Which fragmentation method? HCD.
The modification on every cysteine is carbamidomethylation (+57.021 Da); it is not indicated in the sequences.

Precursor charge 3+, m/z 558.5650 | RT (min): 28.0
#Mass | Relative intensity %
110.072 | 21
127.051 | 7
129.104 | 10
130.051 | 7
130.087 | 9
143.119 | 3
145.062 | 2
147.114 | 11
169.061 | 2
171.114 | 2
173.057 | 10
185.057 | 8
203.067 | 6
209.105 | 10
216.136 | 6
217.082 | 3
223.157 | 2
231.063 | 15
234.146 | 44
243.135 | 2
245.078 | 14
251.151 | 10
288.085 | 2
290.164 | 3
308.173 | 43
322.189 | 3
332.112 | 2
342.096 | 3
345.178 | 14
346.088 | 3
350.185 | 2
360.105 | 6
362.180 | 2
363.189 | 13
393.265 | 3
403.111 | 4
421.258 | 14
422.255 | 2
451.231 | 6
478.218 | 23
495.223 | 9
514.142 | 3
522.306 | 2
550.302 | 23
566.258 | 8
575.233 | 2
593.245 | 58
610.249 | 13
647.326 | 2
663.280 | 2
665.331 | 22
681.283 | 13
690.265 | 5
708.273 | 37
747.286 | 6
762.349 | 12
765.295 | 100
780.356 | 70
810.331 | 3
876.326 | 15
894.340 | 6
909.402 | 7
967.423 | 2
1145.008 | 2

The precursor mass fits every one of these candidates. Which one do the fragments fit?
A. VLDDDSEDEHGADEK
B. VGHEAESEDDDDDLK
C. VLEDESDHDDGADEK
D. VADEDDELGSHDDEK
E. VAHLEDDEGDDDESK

VAHLEDDEGDDDESK, labeled E.

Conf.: near certain
Fragment assignments: 110.072 (immonium H), 129.104 (y1-18), 130.087 (y1-17), 143.119 (a2), 145.062 (internal GD-28), 147.114 (y1), 171.114 (b2), 173.057 (internal GD), 203.067 (internal DD-28), 209.105 (internal AH), 216.136 (y2-18), 217.082 (internal ES), 223.157 (internal HL-28), 231.063 (internal DD), 234.146 (y2), 243.135 (internal LE), 245.078 (internal ED), 251.151 (internal HL), 288.085 (internal GDD), 290.164 (b3-18), 308.173 (b3), 322.189 (internal AHL), 332.112 (internal DES), 342.096 (internal EDD-18), 345.178 (y3-18), 346.088 (internal DDD), 360.105 (internal EDD), 363.189 (y3), 393.265 (a4), 403.111 (internal GDDD), 421.258 (b4), 451.231 (internal AHLE), 478.218 (y4), 495.223 (internal HLED), 522.306 (a5), 550.302 (b5), 575.233 (y5-18), 593.245 (y5), 665.331 (b6), 690.265 (y6-18), 708.273 (y6), 747.286 (y7-18), 762.349 (b7-18), 765.295 (y7), 780.356 (b7), 876.326 (y8-18), 894.340 (y8), 909.402 (b8)